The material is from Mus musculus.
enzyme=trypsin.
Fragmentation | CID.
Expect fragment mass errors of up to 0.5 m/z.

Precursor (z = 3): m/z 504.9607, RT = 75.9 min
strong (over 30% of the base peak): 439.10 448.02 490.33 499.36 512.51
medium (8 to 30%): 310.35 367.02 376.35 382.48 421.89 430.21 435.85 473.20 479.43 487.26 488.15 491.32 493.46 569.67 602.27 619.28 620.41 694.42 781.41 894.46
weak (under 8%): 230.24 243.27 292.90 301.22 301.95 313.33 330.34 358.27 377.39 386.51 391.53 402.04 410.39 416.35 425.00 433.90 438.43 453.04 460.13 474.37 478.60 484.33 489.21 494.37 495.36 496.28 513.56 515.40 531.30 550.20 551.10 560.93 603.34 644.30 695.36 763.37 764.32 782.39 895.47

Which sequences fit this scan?
(tmt)-SITYSLENK(tmt) (confidence 99%)

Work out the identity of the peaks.
310.35 is y3^2, 367.02 is y4^2, 376.35 is y1, 377.39 is y1+i, 382.48 is b5-H2O^2, 410.39 is y5^2, 430.21 is b2, 448.02 is b6^2, 473.20 is y2-NH3, 474.37 is y2-NH3+i, 490.33 is y2, 491.32 is y2+i, 512.51 is b7^2, 531.30 is b3, 569.67 is b8^2, 602.27 is y3-NH3, 603.34 is y3-NH3+i, 619.28 is y3, 620.41 is y3+i, 694.42 is b4, 695.36 is b4+i, 763.37 is b5-H2O, 764.32 is b5-H2O+i, 781.41 is b5, 782.39 is b5+i, 894.46 is b6, 895.47 is b6+i

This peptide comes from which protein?
Proteasome adapter and scaffold protein ECM29 (Ecpas, Q6PDI5), residues 1765 to 1773.